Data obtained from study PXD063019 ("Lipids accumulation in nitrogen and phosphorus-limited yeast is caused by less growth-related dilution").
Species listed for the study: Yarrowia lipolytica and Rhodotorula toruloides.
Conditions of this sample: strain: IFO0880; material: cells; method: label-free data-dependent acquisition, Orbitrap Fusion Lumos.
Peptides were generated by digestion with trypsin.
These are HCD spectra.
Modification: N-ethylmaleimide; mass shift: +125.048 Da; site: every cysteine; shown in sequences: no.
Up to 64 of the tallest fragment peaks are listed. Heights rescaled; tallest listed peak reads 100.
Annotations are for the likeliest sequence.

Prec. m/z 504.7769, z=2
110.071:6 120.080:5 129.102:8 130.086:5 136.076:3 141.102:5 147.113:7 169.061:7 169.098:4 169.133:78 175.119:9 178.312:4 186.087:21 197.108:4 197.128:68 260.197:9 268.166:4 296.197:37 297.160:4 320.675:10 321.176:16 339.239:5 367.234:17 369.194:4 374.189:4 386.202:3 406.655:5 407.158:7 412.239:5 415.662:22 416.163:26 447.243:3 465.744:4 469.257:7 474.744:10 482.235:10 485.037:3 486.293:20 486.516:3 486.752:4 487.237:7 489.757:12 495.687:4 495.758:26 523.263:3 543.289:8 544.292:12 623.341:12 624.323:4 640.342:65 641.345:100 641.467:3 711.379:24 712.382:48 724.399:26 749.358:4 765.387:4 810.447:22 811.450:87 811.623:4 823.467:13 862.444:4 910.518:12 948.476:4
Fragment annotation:
m/z 147.11: y1 +K
m/z 260.20: y2 +L
m/z 486.29: y4 +PE
m/z 724.40: y6 +TH
m/z 823.47: y7 +V
m/z 412.24: y7++
m/z 469.26: y8++ +N
m/z 186.09: b2 +AN
m/z 386.20: b4 +VT
m/z 523.26: b5 +H
m/z 749.36: b7 +PE
m/z 862.44: b8 +L
m/z 129.10: y1-H2O
m/z 130.09: y1-NH3
m/z 169.06: b2-NH3
m/z 110.07: imm. H
Best candidate: ANVTHPELK - 99%
Share of listed intensity explained: 15%; Backbone bonds with an ion: 7 of 8; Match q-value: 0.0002; Order not fixed by the main ion series: P6-E7